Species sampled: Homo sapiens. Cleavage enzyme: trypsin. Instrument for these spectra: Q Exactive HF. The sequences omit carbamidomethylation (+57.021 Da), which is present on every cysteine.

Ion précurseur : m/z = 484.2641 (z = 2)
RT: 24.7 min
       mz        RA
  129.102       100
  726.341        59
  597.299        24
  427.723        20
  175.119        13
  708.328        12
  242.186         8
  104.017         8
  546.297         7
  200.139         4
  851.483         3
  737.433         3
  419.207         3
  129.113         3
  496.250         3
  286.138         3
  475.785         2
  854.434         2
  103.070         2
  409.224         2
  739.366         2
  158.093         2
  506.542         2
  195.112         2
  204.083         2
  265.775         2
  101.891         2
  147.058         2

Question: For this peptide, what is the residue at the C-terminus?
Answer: Arginine [R].

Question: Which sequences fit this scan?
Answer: LKETSSFR (prob. 0.99)

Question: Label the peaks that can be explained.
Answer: 129.113: immonium R; 158.093: y1-NH3; 175.119: y1; 242.186: b2; 409.224: y3; 419.207: y7-NH3^2; 427.723: y7^2; 496.250: y4; 597.299: y5; 708.328: y6-H2O; 726.341: y6; 854.434: y7

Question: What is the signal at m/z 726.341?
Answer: The ion y6 accounts for m/z 726.341: the last 6 residues (ETSSFR), charge 1+.